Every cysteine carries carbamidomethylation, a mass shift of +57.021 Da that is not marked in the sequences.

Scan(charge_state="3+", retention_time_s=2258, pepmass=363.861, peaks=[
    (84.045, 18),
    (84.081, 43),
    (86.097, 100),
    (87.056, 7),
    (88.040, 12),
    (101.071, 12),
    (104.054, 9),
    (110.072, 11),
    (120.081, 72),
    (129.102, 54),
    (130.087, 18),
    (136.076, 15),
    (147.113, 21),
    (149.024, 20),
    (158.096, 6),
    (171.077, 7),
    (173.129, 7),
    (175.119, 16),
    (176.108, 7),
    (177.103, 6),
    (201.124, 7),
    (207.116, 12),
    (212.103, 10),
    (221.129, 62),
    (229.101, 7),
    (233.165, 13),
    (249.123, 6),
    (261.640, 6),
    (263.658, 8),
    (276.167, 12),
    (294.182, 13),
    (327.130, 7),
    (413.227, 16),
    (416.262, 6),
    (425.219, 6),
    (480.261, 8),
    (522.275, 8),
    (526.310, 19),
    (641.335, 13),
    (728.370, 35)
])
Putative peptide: TFISDIHTR (high, 99%)
Modifications: none | Molecular formula: C48H76N14O15 | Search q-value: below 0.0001 | Residues whose order the peaks leave open: T1-F2
Peak labels: 175.119 = y1, 276.167 = y2, 413.227 = y3, 207.116 = y3(2+), 526.310 = y4, 263.658 = y4(2+), 641.335 = y5, 728.370 = y6, 249.123 = b2, 221.129 = a2, 173.129 = IS-CO internal, 201.124 = IS internal, 86.097 = Imm-L/I, 88.040 = Imm-D, 110.072 = Imm-H, 120.081 = Imm-F

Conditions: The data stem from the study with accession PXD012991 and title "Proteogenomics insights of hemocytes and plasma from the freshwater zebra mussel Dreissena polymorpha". Sampled organism(s): Dreissena polymorpha. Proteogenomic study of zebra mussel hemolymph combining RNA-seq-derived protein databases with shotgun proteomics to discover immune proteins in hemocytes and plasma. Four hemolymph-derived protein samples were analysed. Proteins were cut into peptides with trypsin. What were the spectra measured on? Q Exactive.